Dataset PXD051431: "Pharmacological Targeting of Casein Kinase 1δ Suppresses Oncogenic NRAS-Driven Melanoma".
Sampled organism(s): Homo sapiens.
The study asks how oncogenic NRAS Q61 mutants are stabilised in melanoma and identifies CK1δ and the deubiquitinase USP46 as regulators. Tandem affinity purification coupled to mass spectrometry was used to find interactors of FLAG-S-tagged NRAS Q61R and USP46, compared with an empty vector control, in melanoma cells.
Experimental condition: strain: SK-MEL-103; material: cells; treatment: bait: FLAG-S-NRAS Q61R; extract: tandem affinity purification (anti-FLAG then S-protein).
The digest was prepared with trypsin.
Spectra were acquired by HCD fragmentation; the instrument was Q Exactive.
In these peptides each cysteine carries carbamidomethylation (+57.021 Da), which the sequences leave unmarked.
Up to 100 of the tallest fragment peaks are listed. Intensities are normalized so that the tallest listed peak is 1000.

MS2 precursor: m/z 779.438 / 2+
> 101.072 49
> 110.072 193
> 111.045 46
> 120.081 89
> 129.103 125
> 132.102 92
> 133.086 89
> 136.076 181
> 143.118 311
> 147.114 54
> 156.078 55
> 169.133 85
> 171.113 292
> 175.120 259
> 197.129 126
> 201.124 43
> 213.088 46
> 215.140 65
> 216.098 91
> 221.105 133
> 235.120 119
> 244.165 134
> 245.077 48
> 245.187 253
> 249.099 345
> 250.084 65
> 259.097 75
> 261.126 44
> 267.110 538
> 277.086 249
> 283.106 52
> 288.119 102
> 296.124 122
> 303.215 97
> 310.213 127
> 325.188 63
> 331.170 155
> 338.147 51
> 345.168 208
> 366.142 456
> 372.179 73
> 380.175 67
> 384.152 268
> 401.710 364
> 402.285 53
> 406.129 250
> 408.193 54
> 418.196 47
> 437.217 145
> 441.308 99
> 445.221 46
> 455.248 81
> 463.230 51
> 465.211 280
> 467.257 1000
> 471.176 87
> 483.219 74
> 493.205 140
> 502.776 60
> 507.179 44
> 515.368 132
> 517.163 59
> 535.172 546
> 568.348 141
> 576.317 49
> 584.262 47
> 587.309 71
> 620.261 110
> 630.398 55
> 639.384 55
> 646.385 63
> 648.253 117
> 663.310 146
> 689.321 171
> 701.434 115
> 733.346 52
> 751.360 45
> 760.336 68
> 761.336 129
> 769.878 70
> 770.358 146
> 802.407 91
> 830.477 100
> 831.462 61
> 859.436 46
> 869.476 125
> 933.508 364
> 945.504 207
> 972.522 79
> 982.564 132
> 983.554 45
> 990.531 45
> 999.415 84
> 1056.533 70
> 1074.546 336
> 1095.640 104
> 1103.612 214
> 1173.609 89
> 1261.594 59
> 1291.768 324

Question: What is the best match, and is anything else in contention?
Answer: EHPVLLTEAPLNPK
Chance of being right: 0.99

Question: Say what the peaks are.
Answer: 110.072 [H immonium], 129.103 [y1-H2O], 147.114 [y1], 244.165 [y2], 249.099 [b2-H2O], 267.110 [b2], 445.221 [b4-H2O], 463.230 [b4], 568.348 [y5], 576.317 [b5], 639.384 [y6], 646.385 [y12 2+], 869.476 [y8], 972.522 [b9-H2O], 982.564 [y9], 990.531 [b9], 1095.640 [y10], 1291.768 [y12]

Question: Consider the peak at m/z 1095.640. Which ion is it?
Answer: For m/z 1095.640, the assignment is y10: the last 10 residues (LLTEAPLNPK), charge 1+.

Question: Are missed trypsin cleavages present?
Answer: No missed sites.